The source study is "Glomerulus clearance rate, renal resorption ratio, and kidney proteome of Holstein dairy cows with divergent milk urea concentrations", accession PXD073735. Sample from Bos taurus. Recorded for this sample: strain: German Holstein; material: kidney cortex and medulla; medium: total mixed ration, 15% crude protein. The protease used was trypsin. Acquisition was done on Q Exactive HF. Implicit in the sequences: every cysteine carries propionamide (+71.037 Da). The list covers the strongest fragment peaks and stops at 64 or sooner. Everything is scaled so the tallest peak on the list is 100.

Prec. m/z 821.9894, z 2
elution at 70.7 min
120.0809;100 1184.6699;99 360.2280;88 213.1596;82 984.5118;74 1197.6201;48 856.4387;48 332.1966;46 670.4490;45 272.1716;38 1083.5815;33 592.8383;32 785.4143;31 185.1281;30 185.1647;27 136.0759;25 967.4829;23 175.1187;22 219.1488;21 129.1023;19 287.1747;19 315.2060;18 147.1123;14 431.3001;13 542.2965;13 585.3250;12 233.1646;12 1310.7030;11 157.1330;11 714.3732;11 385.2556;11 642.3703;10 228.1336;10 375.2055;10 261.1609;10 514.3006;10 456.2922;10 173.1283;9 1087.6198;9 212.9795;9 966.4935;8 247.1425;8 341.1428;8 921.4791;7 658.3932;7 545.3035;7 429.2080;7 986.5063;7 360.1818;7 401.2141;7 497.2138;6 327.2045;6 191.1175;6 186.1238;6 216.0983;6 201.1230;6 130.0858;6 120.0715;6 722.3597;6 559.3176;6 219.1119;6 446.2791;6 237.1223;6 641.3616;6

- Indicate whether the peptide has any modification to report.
  None to report.

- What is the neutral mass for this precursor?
  From (m/z − 1.00728) × 2 we get 1641.964 Da.

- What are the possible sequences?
  IVFVPGCSVPLTIVK
Probability: 90%
Runners-up: none in contention

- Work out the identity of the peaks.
  imm(F) = 120.0809, y1-H2O+ = 129.1023, y1-NH3+ = 130.0858, y1+ = 147.1123, a2+ = 185.1647, b2+ = 213.1596, internal VF-CO = 219.1488, internal VF = 247.1425, b3+ = 360.2280, y11++ = 592.8383, y12++ = 642.3703, y6+ = 670.4490, b8-H2O+ = 856.4387, y10+ = 1087.6198, y11+ = 1184.6699